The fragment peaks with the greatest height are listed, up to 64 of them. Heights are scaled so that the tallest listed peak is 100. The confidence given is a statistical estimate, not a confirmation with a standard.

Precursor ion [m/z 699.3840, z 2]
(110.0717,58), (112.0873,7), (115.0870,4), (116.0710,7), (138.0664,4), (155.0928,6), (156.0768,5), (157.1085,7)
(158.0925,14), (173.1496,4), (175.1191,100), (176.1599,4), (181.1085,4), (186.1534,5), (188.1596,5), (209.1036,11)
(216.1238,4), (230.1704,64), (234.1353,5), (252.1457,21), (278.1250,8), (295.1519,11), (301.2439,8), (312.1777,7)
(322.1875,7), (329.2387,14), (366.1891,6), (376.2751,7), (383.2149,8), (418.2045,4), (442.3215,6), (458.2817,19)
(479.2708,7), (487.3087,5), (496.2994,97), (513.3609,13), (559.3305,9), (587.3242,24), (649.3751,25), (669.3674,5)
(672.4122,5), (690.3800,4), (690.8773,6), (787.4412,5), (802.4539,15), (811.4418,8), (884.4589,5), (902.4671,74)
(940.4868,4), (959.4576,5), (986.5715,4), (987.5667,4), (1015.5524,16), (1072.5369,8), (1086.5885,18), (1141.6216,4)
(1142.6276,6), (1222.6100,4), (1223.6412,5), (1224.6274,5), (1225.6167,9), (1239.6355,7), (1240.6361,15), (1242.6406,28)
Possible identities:
  [TMT6plex]-K[Succinyl]ELSDIAHR, 90%
Measured neutral mass: 1396.753 Da | Stretches of unproven order: L3-S4
Fragment annotation: 175.1191 (y1), 496.2994 (y4), 902.4671 (b5), 230.1704 (tag ion), 110.0717 (Imm-H), 587.3242 (b2), 458.2817 (b1), 1086.5885 (b7), 1015.5524 (b6), 158.0925 (y1-NH3), 295.1519 (y2-NH3), 209.1036 (internal AH), 559.3305 (a2), 383.2149 (y3), 811.4418 (y7), 312.1777 (y2), 112.0873 (Imm-R-NH3), 157.1085 (y1-H2O), 322.1875 (internal IAH), 479.2708 (y4-NH3), 366.1891 (y3-NH3), 690.8773 (precursor-H2O++ isotope), 884.4589 (b5-H2O), 787.4412 (b4), 672.4122 (a3), 1223.6412 (b8), 940.4868 (y8), 181.1085 (internal AH-CO), 690.3800 (precursor-H2O++)

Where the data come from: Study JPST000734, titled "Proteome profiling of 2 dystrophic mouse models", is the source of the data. This one is from Mus musculus. Conditions of this sample: strain: C57BL/6 background; material: tibialis anterior muscle; health: mixed: healthy and Duchenne muscular dystrophy models; time: 16 weeks of age; multiplexed genotypes: wild type, mdx, mdx52 (3 mice each); fraction: IEF fraction 59. The digestion used trypsin. Fragmentation by HCD; spectra measured on Q Exactive.